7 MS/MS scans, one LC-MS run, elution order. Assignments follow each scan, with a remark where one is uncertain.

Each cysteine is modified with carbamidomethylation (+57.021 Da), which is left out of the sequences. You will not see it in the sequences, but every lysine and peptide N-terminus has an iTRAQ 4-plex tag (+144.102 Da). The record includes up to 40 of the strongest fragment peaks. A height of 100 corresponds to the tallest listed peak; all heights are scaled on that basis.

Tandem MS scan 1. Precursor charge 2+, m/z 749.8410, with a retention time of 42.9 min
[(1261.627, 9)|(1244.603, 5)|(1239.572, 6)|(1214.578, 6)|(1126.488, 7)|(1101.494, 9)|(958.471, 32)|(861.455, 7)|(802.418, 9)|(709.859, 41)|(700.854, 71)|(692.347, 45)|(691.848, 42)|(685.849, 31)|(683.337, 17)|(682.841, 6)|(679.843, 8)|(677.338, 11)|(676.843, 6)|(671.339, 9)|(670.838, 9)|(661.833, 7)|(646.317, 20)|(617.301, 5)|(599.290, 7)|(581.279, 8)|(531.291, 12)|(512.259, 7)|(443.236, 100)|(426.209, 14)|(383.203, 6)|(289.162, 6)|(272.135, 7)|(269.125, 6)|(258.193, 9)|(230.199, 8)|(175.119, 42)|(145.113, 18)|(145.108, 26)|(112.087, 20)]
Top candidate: ISGEDRSS(+79.97)PGNR, 98%
Mods: phosphorylation on S8 | Calculated monoisotopic mass: 1497.6695 Da | From protein: GA-binding protein alpha chain (Gabpa, Q00422) | Protein's organism: Mus musculus | Neutral mass: 1497.667 Da
Annotation:
175.119 y1
289.162 y2
443.236 y4
258.193 b1
531.291 b4
646.317 b5
802.418 b6
272.135 y2-NH3
426.209 y4-NH3
512.259 y5-H3PO4
599.290 y6-H3PO4
958.471 b8-H3PO4
230.199 a1
700.854 precursor-H3PO4(2+)
269.125 internal PGN
112.087 imm(R-NH3)
145.108 whole tag

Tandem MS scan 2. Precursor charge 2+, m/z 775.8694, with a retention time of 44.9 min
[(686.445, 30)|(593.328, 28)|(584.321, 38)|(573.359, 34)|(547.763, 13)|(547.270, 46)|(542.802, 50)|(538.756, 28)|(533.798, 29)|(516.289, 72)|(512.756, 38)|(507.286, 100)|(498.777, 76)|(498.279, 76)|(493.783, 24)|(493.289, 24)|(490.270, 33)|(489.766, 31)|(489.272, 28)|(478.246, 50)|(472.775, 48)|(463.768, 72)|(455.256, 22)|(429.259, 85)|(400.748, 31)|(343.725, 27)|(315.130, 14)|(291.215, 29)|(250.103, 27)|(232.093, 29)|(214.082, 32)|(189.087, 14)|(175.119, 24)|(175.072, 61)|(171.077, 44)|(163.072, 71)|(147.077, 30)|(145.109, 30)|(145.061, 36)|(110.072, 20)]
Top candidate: KSS(+79.97)LNGSSATSSG, 55%; or KS(+79.97)SLNGSSATSSG, 45%
From protein: Polycomb complex protein BMI-1 (Bmi1, P25916) | Protein's organism: Mus musculus | Neutral mass: 1549.724 Da
Annotation, assuming the first:
163.072 y2
250.103 y3
478.246 b6(2+)
145.061 y2-H2O
232.093 y3-H2O
573.359 b3-H3PO4
686.445 b4-H3PO4
429.259 b6-H3PO4(2+)
472.775 b7-H3PO4(2+)
512.756 b7-H2O(2+)
516.289 b8-H3PO4(2+)
145.109 whole tag

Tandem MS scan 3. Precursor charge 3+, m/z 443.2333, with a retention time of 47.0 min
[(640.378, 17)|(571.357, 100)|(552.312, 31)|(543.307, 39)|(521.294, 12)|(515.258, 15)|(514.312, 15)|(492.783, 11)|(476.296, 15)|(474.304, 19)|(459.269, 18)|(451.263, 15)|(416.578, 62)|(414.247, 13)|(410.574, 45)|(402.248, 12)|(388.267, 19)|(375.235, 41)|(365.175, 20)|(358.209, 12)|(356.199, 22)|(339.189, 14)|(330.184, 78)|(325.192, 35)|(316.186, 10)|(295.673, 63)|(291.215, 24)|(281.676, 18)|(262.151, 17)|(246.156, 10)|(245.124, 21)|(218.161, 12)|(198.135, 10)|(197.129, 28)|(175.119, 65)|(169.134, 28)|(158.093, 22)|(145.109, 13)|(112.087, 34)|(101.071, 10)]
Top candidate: TTSRS(+79.97)PVLSR, 98%
Mods: phosphorylation on S5 | Calculated monoisotopic mass: 1326.6779 Da | Neutral mass: 1326.678 Da
Annotation:
175.119 y1
262.151 y2
375.235 y3
474.304 y4
571.357 y5
246.156 b1
295.673 b4(2+)
158.093 y1-NH3
245.124 y2-NH3
358.209 y3-NH3
640.378 y6-H3PO4
492.783 y9-H3PO4(2+)
330.184 b5-H3PO4(2+)
218.161 a1
410.574 precursor-H3PO4(3+)
169.134 internal PV-CO
197.129 internal PV
112.087 imm(R-NH3)
145.109 whole tag

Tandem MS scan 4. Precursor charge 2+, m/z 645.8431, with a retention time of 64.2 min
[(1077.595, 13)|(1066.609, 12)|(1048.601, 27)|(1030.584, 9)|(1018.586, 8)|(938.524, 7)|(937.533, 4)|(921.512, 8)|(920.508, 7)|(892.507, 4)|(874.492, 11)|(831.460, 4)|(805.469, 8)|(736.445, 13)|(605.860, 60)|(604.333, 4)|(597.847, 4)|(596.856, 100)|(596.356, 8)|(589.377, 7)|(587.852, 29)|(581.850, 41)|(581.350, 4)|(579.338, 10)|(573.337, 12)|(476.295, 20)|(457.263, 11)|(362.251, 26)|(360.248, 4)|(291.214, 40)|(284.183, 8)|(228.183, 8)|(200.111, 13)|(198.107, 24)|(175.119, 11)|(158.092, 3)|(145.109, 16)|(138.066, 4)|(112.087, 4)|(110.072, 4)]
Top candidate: RSS(+79.97)FLNAK, 90%; or RS(+79.97)SFLNAK, 10%
Mods: phosphorylation on S3 | Calculated monoisotopic mass: 1289.6737 Da | From protein: Rap guanine nucleotide exchange factor 2 (Rapgef2, Q8CHG7) | Protein's organism: Mus musculus | Neutral mass: 1289.672 Da
Annotation, assuming the first:
291.214 y1
362.251 y2
476.295 y3
589.377 y4
736.445 y5
805.469 y6-H3PO4
892.507 y7-H3PO4
457.263 b3-H3PO4
604.333 b4-H3PO4
831.460 b6-H3PO4
360.248 a2
596.856 precursor-H3PO4(2+)
112.087 imm(R-NH3)
145.109 whole tag

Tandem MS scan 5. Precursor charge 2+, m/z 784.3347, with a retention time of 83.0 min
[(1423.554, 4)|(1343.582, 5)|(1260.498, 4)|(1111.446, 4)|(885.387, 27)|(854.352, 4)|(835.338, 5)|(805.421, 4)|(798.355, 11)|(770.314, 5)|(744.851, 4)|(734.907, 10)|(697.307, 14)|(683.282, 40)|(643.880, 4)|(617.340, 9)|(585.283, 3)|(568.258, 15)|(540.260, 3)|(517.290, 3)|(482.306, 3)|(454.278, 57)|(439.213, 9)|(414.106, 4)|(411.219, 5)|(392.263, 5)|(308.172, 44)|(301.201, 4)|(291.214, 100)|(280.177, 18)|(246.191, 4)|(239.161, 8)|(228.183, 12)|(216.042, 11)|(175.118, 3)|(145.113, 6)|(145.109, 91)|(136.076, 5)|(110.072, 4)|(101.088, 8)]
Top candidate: YMEDSTY(+79.97)YK, 98%
Mods: phosphorylation on Y7 | Calculated monoisotopic mass: 1566.6557 Da | From protein: Focal adhesion kinase 1 (Ptk2, P34152) | Protein's organism: Mus musculus | Neutral mass: 1566.655 Da
Annotation:
291.214 y1
454.278 y2
697.307 y3
798.355 y4
885.387 y5
1260.498 y8
308.172 b1
439.213 b2
568.258 b3
683.282 b4
770.314 b5
1111.446 y7-H2O
280.177 a1
411.219 a2
540.260 a3
136.076 imm(Y)
216.042 imm(Y(ph))
145.109 whole tag

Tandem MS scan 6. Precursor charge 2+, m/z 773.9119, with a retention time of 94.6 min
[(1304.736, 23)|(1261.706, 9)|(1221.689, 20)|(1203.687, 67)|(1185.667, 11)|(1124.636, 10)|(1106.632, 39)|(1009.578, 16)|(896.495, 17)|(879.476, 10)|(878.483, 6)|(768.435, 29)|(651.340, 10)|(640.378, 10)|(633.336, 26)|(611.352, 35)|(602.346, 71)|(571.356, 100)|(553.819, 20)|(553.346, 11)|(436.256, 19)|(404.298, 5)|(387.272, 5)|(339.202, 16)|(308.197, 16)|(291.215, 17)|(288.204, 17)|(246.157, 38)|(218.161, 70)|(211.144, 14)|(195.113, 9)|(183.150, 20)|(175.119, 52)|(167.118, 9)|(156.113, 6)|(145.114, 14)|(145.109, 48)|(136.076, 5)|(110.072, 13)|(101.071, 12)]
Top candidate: TPPLQQS(+79.97)PSVIR, 95%
Mods: phosphorylation on S7 | Calculated monoisotopic mass: 1545.8038 Da | From protein: DENN domain-containing protein 5A (Dennd5a, Q6PAL8) | Protein's organism: Mus musculus | Neutral mass: 1545.809 Da
Annotation:
175.119 y1
288.204 y2
387.272 y3
571.356 y5
651.340 y11(2+)
246.157 b1
553.346 b4
640.378 y6-H3PO4
768.435 y7-H3PO4
896.495 y8-H3PO4
1009.578 y9-H3PO4
1106.632 y10-H3PO4
553.819 y10-H3PO4(2+)
1203.687 y11-H3PO4
602.346 y11-H3PO4(2+)
878.483 b7-H3PO4
218.161 a1
167.118 internal PP-CO
183.150 internal PL-CO
195.113 internal PP
211.144 internal PL
308.197 internal PPL
339.202 internal PLQ
436.256 internal PPLQ
101.071 imm(Q)
145.109 whole tag

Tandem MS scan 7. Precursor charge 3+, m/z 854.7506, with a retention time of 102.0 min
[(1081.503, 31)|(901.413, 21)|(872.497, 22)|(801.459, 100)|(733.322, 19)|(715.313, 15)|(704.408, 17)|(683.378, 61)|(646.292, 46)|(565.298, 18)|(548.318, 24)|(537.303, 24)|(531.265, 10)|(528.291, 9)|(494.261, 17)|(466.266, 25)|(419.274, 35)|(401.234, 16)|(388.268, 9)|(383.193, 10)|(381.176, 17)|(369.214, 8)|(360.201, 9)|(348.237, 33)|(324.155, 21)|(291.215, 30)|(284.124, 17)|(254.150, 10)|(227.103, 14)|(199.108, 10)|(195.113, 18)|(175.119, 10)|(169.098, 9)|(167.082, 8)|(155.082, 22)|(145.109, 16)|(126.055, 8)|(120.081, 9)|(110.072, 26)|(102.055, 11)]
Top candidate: SQGGGDSVS(+79.97)PTPPEGLAPGVEAGK, 95%
Mods: phosphorylation on S9 | Calculated monoisotopic mass: 2561.2254 Da | From protein: Active breakpoint cluster region-related protein (Abr, Q5SSL4) | Protein's organism: Mus musculus | Neutral mass: 2561.230 Da
Annotation:
291.215 y1
348.237 y2
419.274 y3
548.318 y4
704.408 y6
801.459 y7
401.234 y7(2+)
872.497 y8
683.378 y13(2+)
360.201 b2
531.265 b5
646.292 b6
733.322 b7
715.313 b7-H2O
901.413 b9-H3PO4
155.082 internal PG
169.098 internal AP
195.113 internal PP
199.108 internal PT
227.103 internal PE
254.150 internal PGV
284.124 internal PEG
324.155 internal PPE
381.176 internal PPEG
383.193 internal PGVE
494.261 internal PPEGL
565.298 internal PPEGLA
102.055 imm(E)
145.109 whole tag

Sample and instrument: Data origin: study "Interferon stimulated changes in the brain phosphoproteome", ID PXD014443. Organism(s): Mus musculus. The sample: material: primary astrocytes; extract: singly phosphorylated peptides; fraction: 2. Proteins were proteolysed with trypsin. The measurements were made on Q Exactive.